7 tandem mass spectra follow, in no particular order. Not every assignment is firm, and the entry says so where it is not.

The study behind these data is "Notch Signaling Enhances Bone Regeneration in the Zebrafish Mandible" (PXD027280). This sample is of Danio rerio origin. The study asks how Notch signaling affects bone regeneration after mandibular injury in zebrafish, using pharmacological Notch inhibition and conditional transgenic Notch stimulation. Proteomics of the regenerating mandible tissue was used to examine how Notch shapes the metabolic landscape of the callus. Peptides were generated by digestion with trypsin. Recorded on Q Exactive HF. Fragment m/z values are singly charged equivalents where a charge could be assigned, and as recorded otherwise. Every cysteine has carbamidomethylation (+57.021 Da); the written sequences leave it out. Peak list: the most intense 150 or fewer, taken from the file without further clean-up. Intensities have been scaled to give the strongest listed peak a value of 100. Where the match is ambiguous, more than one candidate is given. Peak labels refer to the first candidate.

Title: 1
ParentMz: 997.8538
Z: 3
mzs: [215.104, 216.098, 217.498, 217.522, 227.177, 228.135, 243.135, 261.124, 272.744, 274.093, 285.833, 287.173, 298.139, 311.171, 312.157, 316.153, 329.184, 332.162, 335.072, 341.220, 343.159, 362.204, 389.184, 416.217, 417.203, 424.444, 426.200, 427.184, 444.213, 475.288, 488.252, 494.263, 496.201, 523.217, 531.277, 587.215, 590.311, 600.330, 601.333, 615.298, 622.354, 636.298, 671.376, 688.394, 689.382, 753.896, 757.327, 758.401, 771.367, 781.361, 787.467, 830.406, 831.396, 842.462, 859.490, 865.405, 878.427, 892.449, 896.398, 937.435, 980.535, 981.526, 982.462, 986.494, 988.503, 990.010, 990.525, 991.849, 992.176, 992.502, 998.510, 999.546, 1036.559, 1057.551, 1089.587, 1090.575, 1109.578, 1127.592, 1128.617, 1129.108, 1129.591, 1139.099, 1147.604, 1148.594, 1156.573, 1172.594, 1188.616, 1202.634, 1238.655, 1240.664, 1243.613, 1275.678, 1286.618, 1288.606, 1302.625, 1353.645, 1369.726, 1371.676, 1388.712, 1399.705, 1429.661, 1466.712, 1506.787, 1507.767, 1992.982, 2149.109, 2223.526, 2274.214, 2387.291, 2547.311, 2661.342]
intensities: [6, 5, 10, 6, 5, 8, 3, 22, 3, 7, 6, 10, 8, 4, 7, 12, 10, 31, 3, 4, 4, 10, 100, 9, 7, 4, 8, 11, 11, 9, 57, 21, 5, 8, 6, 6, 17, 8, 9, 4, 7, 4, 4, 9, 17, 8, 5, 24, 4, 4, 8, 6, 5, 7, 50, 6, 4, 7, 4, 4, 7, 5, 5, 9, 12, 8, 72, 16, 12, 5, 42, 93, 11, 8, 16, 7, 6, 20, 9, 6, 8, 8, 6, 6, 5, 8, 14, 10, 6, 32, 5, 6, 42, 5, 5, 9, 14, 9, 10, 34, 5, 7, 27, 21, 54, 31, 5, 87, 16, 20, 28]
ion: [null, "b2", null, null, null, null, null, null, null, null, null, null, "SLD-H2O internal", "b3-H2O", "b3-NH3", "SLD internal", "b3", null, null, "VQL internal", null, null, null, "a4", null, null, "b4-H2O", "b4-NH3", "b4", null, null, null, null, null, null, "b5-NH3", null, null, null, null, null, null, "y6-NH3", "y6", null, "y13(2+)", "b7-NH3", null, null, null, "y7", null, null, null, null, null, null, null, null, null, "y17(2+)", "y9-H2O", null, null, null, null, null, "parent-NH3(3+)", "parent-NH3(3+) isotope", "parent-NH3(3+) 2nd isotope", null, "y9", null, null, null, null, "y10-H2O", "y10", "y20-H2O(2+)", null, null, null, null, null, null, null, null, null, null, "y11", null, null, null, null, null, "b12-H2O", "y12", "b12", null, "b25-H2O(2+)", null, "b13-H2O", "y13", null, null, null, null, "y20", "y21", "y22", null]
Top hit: QSLDCLGEQVQLIHELQPDVILEASR isolated at M+1
Reliability: confident
Explained intensity: 35%; Stretches of unproven order: Q1-S2, G7-Q9, V10-L12, P18-D19, I21-R26

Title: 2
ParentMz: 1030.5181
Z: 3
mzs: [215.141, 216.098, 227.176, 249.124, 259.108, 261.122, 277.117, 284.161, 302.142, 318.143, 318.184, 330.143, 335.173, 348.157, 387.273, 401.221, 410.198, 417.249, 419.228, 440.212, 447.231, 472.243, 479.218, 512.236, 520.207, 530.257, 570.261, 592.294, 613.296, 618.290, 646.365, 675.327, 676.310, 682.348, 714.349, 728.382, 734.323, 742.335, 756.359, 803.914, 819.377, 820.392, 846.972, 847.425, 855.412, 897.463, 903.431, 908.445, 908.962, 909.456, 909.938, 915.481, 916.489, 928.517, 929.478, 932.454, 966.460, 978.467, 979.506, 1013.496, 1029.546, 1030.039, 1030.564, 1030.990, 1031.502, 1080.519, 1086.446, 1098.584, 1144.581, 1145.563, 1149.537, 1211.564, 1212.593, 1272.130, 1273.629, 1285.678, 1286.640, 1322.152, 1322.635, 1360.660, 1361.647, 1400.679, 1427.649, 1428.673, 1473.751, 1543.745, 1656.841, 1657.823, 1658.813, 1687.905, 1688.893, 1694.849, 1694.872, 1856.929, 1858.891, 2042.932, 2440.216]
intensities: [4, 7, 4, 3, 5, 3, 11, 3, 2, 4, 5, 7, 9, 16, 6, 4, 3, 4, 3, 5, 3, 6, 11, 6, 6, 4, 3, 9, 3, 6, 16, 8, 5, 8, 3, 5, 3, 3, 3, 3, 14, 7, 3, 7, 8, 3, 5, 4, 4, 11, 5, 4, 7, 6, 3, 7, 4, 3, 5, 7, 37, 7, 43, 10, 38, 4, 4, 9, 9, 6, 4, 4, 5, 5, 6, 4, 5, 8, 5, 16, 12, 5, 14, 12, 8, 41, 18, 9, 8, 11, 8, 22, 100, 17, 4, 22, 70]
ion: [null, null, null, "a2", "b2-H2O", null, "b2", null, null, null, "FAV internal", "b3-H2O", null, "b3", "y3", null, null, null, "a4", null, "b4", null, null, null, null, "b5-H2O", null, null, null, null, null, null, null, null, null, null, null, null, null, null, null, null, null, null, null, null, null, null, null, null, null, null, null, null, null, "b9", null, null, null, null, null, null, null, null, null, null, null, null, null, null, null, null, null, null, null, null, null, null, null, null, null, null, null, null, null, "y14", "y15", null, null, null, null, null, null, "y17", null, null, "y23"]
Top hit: EFAVTTPADNSVSILGSDDATTCHLVVLR isolated at M+1
Reliability: fairly confident
Explained intensity: 23%; Stretches of unproven order: E1-F2, P7-D9, N10-V12, S13-I14, G16-V26, V27-R29

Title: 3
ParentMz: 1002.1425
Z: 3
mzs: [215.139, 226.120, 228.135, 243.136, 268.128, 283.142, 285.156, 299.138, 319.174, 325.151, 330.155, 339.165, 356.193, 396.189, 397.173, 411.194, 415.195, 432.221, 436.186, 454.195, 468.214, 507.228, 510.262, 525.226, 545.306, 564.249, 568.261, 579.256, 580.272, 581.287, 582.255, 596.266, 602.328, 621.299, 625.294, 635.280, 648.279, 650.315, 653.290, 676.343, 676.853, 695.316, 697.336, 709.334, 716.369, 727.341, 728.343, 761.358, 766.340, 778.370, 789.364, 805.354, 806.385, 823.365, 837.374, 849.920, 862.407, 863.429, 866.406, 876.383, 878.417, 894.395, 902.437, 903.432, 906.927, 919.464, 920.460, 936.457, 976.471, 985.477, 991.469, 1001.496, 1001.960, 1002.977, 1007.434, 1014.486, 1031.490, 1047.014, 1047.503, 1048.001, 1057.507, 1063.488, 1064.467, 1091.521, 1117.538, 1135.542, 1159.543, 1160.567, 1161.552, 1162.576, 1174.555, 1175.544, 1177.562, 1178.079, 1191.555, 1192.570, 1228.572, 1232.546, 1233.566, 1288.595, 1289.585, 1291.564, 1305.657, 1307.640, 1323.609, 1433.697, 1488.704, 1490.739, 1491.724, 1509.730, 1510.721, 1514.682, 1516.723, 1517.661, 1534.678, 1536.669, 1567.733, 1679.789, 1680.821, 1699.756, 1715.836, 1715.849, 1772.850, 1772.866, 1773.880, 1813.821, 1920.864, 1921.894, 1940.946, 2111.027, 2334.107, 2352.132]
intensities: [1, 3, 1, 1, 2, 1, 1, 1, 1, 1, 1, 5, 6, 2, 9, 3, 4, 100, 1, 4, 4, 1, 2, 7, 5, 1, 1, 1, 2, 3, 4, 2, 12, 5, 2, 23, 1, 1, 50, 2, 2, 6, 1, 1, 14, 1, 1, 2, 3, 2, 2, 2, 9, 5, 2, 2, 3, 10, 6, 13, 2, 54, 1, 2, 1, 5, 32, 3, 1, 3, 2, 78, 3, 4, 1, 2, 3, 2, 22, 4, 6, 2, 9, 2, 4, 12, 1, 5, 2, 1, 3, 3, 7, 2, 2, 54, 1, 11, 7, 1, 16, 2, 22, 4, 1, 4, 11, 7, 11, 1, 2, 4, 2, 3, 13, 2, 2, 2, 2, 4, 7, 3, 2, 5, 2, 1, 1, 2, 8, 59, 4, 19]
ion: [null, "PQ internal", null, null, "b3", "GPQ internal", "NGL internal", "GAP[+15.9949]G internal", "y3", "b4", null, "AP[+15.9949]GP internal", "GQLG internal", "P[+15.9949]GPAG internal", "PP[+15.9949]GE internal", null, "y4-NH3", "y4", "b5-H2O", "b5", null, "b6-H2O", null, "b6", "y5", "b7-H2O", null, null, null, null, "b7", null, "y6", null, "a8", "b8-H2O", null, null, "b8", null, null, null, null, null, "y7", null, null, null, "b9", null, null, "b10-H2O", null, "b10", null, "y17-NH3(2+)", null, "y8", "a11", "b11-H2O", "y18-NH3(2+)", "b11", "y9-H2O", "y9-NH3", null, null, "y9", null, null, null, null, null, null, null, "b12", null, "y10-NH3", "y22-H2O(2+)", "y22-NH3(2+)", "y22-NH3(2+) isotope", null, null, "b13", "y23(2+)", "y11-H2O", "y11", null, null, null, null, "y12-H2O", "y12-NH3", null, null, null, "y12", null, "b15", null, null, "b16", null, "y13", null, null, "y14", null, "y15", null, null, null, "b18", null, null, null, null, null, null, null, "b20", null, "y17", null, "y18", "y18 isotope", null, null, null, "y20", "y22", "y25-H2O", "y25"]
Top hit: GPP[+15.9949]GEAGAP[+15.9949]GAP[+15.9949]GPAGPQGQLGSQGFNGLP[+15.9949]GSR
Reliability: leaning

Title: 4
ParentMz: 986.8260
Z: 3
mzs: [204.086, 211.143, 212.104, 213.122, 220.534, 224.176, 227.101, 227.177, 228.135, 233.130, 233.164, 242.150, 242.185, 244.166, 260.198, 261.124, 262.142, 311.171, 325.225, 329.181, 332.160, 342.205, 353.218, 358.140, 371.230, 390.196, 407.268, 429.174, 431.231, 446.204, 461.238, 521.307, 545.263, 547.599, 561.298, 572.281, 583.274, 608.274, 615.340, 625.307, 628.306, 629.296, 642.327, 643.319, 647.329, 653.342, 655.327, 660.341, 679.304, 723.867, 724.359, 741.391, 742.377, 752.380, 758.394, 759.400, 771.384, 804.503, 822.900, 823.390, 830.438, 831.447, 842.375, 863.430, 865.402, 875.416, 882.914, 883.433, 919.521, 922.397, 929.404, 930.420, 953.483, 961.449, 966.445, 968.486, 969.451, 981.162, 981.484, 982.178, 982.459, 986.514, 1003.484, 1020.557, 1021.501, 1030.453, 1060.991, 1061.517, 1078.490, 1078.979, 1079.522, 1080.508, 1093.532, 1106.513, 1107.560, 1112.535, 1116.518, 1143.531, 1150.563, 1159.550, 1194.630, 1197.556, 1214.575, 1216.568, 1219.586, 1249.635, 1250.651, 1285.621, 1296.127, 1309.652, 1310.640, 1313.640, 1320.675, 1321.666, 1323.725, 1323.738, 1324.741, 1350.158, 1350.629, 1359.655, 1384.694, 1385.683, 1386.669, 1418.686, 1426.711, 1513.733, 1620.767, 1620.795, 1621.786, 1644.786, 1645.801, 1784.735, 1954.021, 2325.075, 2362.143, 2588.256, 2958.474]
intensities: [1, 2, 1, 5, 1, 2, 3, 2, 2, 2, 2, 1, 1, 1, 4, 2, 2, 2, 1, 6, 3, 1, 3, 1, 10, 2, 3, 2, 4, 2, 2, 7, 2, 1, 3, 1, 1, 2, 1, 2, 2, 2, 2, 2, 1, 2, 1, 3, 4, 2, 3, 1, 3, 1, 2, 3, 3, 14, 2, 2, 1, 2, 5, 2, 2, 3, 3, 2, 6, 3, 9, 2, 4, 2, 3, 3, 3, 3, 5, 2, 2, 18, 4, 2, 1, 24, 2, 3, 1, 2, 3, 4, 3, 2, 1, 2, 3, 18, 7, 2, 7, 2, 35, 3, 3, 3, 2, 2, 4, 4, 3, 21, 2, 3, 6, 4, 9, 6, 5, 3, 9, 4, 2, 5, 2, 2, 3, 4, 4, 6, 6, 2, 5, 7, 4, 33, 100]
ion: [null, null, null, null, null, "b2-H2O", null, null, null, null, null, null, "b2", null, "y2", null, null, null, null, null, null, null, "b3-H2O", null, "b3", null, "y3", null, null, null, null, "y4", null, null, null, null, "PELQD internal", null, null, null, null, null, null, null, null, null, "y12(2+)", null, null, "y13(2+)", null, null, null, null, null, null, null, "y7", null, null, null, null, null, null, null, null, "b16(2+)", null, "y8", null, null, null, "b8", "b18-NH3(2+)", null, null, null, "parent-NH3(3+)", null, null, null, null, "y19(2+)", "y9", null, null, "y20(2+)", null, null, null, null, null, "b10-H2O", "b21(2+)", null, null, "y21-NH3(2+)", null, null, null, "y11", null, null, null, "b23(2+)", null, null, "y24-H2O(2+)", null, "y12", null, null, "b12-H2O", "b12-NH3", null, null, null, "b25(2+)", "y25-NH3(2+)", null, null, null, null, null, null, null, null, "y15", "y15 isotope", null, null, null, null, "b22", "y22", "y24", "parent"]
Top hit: KIEPELQDSAQVSSHDSSTN[+0.9840]GLINFLK
Reliability: confident
Explained intensity: 41%; Stretches of unproven order: K1-I2, P4-E5, L6-Q7, S9-V12, L26-K27

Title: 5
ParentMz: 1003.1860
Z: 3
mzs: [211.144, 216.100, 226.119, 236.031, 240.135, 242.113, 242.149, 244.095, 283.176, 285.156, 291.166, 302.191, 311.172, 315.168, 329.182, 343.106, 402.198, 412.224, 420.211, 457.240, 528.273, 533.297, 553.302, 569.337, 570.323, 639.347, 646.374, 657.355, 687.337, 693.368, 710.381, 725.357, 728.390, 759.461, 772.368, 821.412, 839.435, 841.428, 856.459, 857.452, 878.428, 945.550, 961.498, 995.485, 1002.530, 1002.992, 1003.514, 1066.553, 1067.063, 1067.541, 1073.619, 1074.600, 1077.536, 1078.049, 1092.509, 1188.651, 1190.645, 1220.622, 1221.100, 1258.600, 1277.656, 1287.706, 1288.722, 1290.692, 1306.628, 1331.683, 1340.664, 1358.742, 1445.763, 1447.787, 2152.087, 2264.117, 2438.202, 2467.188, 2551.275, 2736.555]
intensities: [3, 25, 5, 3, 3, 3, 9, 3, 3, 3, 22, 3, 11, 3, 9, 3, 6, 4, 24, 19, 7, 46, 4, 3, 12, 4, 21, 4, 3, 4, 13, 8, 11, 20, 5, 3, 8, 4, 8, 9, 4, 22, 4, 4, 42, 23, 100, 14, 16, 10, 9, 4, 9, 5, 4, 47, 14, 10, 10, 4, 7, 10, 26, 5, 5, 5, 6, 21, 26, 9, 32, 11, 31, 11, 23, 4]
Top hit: unassigned

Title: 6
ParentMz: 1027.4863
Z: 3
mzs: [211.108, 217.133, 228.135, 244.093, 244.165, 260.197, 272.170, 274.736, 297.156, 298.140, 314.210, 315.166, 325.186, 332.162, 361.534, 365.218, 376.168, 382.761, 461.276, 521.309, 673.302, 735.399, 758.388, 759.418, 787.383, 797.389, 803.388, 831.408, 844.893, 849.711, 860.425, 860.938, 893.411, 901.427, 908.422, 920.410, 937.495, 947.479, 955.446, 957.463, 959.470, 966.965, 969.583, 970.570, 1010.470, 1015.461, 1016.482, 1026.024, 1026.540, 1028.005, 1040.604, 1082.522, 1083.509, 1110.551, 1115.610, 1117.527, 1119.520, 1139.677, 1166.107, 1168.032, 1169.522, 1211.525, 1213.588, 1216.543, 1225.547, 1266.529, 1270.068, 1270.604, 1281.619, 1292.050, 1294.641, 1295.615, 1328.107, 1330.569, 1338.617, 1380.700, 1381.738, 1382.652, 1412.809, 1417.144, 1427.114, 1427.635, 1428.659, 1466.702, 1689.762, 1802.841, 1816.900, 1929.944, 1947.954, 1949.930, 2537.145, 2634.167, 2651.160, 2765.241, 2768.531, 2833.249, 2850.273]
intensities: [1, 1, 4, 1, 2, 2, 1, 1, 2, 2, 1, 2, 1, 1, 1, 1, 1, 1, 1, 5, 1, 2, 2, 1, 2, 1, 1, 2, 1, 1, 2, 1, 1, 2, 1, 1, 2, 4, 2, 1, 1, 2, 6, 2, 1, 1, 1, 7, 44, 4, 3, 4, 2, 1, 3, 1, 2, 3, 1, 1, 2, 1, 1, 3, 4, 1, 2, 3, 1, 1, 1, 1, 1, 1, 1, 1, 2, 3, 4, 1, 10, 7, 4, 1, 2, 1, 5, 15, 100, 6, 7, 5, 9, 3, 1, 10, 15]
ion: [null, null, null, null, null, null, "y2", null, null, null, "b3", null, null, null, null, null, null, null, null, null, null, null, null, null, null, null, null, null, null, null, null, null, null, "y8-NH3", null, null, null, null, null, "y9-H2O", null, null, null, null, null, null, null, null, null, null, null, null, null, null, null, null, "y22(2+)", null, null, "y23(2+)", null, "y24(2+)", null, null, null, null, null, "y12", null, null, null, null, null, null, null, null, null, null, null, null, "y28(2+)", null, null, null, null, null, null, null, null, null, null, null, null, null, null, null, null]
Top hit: ILSLACSPSGTSFVCSAAAHSGAVMESEPR isolated at M+1
Reliability: tentative

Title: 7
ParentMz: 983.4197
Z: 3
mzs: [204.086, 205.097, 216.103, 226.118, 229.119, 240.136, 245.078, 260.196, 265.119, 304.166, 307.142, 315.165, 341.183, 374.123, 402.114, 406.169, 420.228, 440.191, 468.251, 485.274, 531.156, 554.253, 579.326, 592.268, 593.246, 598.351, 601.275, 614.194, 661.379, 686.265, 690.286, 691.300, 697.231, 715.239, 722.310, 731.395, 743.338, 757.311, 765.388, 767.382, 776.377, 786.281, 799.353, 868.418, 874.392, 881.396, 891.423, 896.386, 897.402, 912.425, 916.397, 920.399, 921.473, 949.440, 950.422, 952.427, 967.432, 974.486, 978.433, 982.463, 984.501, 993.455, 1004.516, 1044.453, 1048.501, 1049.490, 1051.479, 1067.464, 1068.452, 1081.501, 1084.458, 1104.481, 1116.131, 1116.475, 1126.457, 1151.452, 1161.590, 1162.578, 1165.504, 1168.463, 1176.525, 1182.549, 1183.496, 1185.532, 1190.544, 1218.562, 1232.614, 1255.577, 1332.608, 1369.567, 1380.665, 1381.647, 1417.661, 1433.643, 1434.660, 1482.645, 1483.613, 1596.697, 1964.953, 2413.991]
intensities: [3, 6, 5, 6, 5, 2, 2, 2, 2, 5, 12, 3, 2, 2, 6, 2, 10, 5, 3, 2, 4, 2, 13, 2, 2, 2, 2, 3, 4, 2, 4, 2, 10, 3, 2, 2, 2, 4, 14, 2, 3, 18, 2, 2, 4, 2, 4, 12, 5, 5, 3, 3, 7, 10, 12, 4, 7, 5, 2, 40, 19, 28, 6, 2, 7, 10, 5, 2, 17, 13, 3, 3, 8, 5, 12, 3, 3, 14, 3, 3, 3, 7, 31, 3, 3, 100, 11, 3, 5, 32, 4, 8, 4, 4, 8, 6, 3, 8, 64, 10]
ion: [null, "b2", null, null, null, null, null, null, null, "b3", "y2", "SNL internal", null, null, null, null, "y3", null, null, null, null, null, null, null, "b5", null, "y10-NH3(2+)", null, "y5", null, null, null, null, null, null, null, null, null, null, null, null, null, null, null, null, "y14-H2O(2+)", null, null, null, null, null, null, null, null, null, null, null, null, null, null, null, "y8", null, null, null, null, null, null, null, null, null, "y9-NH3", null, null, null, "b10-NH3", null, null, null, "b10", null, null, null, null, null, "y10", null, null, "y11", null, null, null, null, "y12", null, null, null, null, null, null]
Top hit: GFVECCSNLTWCTNPQGCDQILCK isolated at M+1
Reliability: fairly confident
Explained intensity: 24%; Stretches of unproven order: G1-F2, E4-C5, C6-T10, W11-C12, P15-Q16, G17-D19, Q20-I21, C23-K24